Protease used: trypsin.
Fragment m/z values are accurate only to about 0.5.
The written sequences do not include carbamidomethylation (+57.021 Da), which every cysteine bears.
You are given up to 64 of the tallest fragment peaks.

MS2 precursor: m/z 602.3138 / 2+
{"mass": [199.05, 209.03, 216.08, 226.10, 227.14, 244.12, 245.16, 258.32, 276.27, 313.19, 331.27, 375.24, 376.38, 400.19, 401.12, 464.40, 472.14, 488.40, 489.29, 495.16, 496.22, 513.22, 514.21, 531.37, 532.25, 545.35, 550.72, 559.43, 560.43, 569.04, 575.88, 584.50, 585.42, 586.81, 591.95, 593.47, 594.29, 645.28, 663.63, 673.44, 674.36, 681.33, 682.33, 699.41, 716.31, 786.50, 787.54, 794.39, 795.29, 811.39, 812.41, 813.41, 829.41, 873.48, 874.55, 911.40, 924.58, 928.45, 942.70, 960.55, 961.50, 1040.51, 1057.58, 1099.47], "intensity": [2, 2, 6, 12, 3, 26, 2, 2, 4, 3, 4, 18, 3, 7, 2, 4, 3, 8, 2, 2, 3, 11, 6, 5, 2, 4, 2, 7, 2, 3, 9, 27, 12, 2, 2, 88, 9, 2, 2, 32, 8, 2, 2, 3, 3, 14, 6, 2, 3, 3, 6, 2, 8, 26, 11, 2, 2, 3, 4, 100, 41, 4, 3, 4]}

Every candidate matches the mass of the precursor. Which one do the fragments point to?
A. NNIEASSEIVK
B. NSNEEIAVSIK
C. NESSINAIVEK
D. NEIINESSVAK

Result: C, NESSINAIVEK. Tally of matched b and y ions: 5 for A, 2 for B, 17 for C and 5 for D.

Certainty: 99%
Labelled peaks:
- a2, 216.08
- b2-H2O, 226.10
- b2, 244.12
- y2, 276.27
- b3-H2O, 313.19
- b3, 331.27
- y3, 375.24
- y3 13C, 376.38
- b4-H2O, 400.19
- y4, 488.40
- y4 13C, 489.29
- b5-H2O, 513.22
- b5, 531.37
- b5 13C, 532.25
- y10²⁺, 545.35
- y5, 559.43
- y5 13C, 560.43
- p-H2O²⁺, 593.47
- b6, 645.28
- y6, 673.44
- y6 13C, 674.36
- b7-NH3, 699.41
- b7, 716.31
- y7, 786.50
- y7 13C, 787.54
- b8-H2O, 811.39
- b8-NH3, 812.41
- b8-NH3 13C, 813.41
- b8, 829.41
- y8, 873.48
- y8 13C, 874.55
- b9-NH3, 911.40
- b9, 928.45
- y9, 960.55
- y9 13C, 961.50
- b10-NH3, 1040.51
- b10, 1057.58